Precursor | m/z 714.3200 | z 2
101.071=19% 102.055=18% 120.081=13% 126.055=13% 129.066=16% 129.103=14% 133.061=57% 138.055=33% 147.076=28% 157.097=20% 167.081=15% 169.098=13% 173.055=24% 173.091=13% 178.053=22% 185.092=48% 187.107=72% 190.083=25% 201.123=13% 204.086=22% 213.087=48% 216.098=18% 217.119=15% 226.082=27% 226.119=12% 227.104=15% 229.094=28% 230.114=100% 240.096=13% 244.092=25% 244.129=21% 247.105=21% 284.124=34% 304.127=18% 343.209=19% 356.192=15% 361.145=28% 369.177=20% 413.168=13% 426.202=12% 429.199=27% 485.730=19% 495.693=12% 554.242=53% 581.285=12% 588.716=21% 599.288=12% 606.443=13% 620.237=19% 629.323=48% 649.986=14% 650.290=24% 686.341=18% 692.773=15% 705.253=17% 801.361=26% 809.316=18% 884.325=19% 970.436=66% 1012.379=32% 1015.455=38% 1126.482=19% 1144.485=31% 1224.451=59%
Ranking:
- DPAEDVDVEDAPR (confidence 0.95)
Mods: none | Chemical formula: C58H90N16O26 | Mass error: +3.0 ppm | Cleavages seen: 6 of 12 | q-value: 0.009 | Protein's organism: Mus musculus | Order not fixed by the main ion series: D1-P2, D5-V6, V8-D10, A11-R13
Explained peaks:
213.087 → b2
185.092 → a2
1015.455 → y9
284.124 → b3
801.361 → y7
343.209 → y3
1126.482 → y10-H2O
686.341 → y6
102.055 → Imm-E
413.168 → b4

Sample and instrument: Sample species: Mus musculus. Enzyme field: none; sample not digested. Which instrument? Q Exactive.